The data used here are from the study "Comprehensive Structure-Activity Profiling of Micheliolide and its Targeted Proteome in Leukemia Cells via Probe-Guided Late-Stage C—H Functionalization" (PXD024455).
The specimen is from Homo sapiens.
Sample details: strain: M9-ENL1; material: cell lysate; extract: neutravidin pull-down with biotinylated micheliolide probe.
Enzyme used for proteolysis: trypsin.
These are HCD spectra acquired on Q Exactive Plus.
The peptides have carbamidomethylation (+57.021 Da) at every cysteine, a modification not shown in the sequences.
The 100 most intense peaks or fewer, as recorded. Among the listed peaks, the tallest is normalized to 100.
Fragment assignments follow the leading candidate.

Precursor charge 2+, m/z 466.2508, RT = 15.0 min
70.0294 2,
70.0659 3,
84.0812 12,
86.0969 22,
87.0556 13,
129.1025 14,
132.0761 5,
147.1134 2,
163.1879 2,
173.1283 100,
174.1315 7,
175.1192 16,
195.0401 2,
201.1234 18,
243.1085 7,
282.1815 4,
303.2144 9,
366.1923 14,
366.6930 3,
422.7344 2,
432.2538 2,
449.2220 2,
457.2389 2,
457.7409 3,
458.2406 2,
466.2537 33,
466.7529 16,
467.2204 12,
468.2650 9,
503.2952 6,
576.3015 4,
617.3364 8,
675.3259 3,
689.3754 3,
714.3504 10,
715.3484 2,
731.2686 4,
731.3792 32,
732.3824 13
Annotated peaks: 175.1192 y1 +R, 303.2144 y2 +K, 432.2538 y3 +E, 503.2952 y4 +A, 617.3364 y5 +N, 731.3792 y6 +N, 366.1923 y6 2+, 422.7344 y7 2+ +I, 201.1234 b2 +SI, 714.3504 y6-NH3, 173.1283 a2, 457.7409 p-NH3 2+, 466.2537 p 2+, 84.0812 immonium K-NH3, 86.0969 immonium L/I, 87.0556 immonium N, 174.1315 a2 M+1, 366.6930 y6 2+ M+1, 458.2406 p-NH3 2+ M+1, 466.7529 p 2+ M+1, 715.3484 y6-NH3 M+1, 732.3824 y6 M+1
Proposed sequence: SINNAEKR, 0.99
Calculated monoisotopic mass: 930.4883 Da; Error: -1.3 ppm; Matched intensity: 81%; Bonds covered: 7 of 7; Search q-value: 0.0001